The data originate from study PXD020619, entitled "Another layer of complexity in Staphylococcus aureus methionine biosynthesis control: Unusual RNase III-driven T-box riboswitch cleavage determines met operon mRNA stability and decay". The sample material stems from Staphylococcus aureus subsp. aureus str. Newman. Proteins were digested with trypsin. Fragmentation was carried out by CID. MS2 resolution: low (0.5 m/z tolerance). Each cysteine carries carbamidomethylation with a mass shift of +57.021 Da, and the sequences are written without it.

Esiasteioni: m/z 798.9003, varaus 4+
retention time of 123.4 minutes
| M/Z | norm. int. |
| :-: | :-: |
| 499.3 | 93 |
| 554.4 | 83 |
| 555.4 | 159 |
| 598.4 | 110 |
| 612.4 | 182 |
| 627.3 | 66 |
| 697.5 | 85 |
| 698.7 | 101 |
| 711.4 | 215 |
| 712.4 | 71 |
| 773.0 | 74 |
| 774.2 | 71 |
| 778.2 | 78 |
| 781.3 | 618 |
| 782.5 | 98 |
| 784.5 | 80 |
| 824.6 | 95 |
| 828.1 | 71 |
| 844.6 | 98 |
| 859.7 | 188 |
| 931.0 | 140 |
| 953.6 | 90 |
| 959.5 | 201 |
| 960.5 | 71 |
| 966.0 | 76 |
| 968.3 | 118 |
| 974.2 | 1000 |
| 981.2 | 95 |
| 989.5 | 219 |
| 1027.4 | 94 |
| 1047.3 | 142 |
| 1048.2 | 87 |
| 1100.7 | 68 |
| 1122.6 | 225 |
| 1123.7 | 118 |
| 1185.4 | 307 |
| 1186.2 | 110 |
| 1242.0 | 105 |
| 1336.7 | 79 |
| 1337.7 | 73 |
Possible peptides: {"LCEDVAVYNHQIEK(+8)GDNVFEIVNEAIR(+10)": 0.90}
Mods: a heavy SILAC label on K14 and a heavy SILAC label on R27
Chemical formula: C126[13C]12H216N32[15N]6O46S
Mass error: +1.4 ppm
Cleavages seen: 10 of 26
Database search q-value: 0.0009
Protein match: Pyruvate oxidase (poxB, A0A0H3KIX5)
Position in protein: 122-148
Organism: Staphylococcus aureus
Observed mass: 3191.572 Da
Assigned peaks:
612.4: y5
698.7: b18+++
711.4: y6
712.4: y6 M+1
824.6: y7
859.7: y22+++
931.0: y24+++
953.6: y8
966.0: b25+++
974.2: y25+++
1027.4: y26+++
1047.3: b18++
1100.7: y9
1185.4: b20++
1242.0: b21++